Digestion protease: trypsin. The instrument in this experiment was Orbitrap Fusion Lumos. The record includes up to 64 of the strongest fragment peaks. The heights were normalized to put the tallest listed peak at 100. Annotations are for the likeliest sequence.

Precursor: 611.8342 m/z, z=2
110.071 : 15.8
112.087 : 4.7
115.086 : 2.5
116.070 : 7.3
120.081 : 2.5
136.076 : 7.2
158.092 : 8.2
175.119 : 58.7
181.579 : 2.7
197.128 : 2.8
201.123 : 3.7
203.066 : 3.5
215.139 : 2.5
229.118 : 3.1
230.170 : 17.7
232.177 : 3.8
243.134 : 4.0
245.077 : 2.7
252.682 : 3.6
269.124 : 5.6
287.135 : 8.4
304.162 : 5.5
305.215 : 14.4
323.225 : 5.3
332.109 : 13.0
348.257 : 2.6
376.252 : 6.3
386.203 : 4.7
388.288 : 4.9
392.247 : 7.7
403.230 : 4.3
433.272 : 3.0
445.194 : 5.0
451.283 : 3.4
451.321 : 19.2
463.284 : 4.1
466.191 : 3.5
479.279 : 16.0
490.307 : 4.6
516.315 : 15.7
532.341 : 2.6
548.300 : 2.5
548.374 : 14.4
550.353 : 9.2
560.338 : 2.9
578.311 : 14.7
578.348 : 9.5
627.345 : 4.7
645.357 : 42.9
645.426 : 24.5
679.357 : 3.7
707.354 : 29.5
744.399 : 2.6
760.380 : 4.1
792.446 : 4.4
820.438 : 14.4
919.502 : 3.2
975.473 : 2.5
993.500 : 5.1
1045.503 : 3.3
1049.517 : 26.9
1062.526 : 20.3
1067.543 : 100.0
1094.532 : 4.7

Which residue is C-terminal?
That is arginine (R).

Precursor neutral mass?
Take the m/z, subtract 1.00728, multiply what remains by 2, and you get 1221.654 Da.

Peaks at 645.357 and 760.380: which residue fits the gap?
The step is 115.023; aspartate (D) has residue mass 115.027 and matches it.

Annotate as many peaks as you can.
175.119 y1 +R, 304.162 y2 +E, 403.230 y3 +V, 516.315 y4 +L, 645.357 y5 +E, 760.380 y6 +D, 376.252 b1 +(tmtpro)-A, 463.284 b2 +S, 578.311 b3 +D, 707.354 b4 +E, 820.438 b5 +L, 919.502 b6 +V, 158.092 y1-NH3, 287.135 y2-NH3, 386.203 y3-NH3, 627.345 y5-H2O, 348.257 a1, 679.357 a4, 792.446 a5, 332.109 int. SDE, 445.194 int. SDEL, 112.087 R-NH3 immonium, 305.215 intact tag

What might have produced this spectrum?
(tmtpro)-ASDELVER
Conf.: very strong

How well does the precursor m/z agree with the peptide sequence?
With a calculated m/z of 611.8336, the error comes to +1.0 ppm.

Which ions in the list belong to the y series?
y1, y2, y3, y4, y5 and y6.

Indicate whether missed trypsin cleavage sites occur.
Missed sites: 0.

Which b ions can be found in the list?
b1, b2, b3, b4, b5 and b6.